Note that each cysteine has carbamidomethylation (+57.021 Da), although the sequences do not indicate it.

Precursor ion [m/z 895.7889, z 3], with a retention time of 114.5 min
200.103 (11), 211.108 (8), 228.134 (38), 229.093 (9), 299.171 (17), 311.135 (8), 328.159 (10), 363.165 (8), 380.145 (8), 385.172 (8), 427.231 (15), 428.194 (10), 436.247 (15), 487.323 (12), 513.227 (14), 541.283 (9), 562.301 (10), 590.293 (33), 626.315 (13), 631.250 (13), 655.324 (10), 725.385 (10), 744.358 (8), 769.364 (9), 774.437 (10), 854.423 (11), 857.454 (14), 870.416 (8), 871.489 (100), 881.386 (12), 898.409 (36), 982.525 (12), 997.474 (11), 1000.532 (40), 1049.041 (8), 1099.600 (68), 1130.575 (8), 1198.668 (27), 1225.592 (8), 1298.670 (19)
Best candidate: VQAQYPGICINNEVVEPSAEQIVK (prob. 99%)
Modifications: only the fixed ones
Elemental formula: C117H189N31O39S
Precursor error: -1.2 ppm
Share of listed intensity explained: 76%
Backbone bonds with an ion: 12 of 23
Taxon: Mus musculus
Annotated peaks:
internal QA 200.10
b2-NH3 211.11
b2 228.13
internal NN 229.09
b3 299.17
internal QAQ 328.16
internal AQY 363.17
internal EPSA 385.17
b4 427.23
internal PGIC 428.19
y8^2 436.25
y4 487.32
internal PSAEQ 513.23
internal PGICI 541.28
a5 562.30
b5 590.29
internal PSAEQI 626.32
internal PGICIN 655.32
y7 774.44
b8 857.45
y8 871.49
y9-H2O 982.53
y9 1000.53
y10 1099.60
b10 1130.58
y11 1198.67

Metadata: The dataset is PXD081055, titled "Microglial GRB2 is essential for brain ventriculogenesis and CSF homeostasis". Species: Mus musculus. Sample conditions: material: whole brain; genotype: microglia-specific Grb2 knockout (Cx3cr1-Cre Grb2 fl/fl); health: hydrocephalus. Proteins were cut into peptides with trypsin. Tandem mass spectra were obtained on Q Exactive Plus by means of HCD fragmentation.